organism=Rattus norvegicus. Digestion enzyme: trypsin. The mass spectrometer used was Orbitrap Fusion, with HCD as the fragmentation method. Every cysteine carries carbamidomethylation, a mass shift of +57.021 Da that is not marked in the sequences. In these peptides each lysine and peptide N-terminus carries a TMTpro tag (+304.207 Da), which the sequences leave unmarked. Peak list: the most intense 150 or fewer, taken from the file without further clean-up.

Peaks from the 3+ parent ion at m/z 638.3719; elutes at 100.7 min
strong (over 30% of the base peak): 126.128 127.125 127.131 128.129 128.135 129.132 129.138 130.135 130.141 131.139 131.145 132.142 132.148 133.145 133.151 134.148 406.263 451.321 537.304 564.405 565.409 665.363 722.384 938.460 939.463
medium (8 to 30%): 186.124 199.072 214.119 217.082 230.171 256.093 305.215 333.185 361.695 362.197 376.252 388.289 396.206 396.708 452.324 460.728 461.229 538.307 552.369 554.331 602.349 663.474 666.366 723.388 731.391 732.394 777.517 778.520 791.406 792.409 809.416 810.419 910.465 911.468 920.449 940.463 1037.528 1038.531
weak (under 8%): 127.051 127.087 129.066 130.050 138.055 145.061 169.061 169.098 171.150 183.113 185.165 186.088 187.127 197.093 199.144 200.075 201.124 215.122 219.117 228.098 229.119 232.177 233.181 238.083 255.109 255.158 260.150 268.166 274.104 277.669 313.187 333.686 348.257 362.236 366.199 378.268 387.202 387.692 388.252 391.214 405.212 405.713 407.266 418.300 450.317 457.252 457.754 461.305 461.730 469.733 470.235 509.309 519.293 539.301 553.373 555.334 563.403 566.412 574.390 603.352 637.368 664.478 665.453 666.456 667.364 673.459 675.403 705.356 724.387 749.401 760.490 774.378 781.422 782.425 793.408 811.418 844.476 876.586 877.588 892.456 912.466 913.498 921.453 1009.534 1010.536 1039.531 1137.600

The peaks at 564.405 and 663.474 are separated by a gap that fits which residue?
Gap of 99.069 observed, consistent with residue mass 99.068 for valine (V).

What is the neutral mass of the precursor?
Multiplying (m/z − 1.00728) by 3 gives a neutral mass of 1912.094 Da.

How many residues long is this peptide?
Residue count: 12.

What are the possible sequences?
TMQGSEVVNVLK
Confidence: 0.99

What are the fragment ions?
* 126.128 = tag reporter
* 127.051 = int. GS-18
* 127.125 = tag reporter
* 127.131 = tag reporter
* 128.129 = tag reporter
* 128.135 = tag reporter
* 129.132 = tag reporter
* 129.138 = tag reporter
* 130.135 = tag reporter
* 130.141 = tag reporter
* 131.139 = tag reporter
* 131.145 = tag reporter
* 132.142 = tag reporter
* 132.148 = tag reporter
* 133.145 = tag reporter
* 133.151 = tag reporter
* 134.148 = tag reporter
* 145.061 = int. GS
* 171.150 = int. VV-28
* 186.088 = int. QG
* 186.124 = int. VN-28
* 187.127 = int. VN-28 M+1
* 199.072 = int. SE-18
* 199.144 = int. VV
* 200.075 = int. SE-18 M+1
* 201.124 = int. EV-28
* 214.119 = int. VN
* 215.122 = int. VN M+1
* 217.082 = int. SE
* 229.119 = int. EV
* 256.093 = int. GSE-18
* 274.104 = int. GSE
* 305.215 = whole tag
* 313.187 = int. VVN
* 378.268 = a1
* 406.263 = b1
* 407.266 = b1 M+1
* 451.321 = y1
* 452.324 = y1 M+1
* 509.309 = a2
* 519.293 = b2-18
* 537.304 = b2
* 538.307 = b2 M+1
* 564.405 = y2
* 565.409 = y2 M+1
* 566.412 = y2 M+2
* 663.474 = y3
* 664.478 = y3 M+1
* 665.363 = b3
* 666.366 = b3 M+1
* 667.364 = b3 M+2
* 705.356 = b4-17
* 722.384 = b4
* 723.388 = b4 M+1
* 724.387 = b4 M+2
* 760.490 = y4-17
* 777.517 = y4
* 778.520 = y4 M+1
* 781.422 = a5
* 782.425 = a5 M+1
* 791.406 = b5-18
* 792.409 = b5-18 M+1
* 793.408 = b5-18 M+2
* 809.416 = b5
* 810.419 = b5 M+1
* 811.418 = b5 M+2
* 876.586 = y5
* 877.588 = y5 M+1
* 910.465 = a6
* 911.468 = a6 M+1
* 912.466 = a6 M+2
* 920.449 = b6-18
* 921.453 = b6-18 M+1
* 938.460 = b6
* 939.463 = b6 M+1
* 940.463 = b6 M+2
* 1009.534 = a7
* 1010.536 = a7 M+1
* 1037.528 = b7
* 1038.531 = b7 M+1
* 1039.531 = b7 M+2

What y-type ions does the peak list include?
y1, y2, y3, y4 and y5.

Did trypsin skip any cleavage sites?
No missed sites.

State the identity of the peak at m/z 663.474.
That's y3 at m/z 663.474, in other words the last 3 residues (VLK), charge 1+.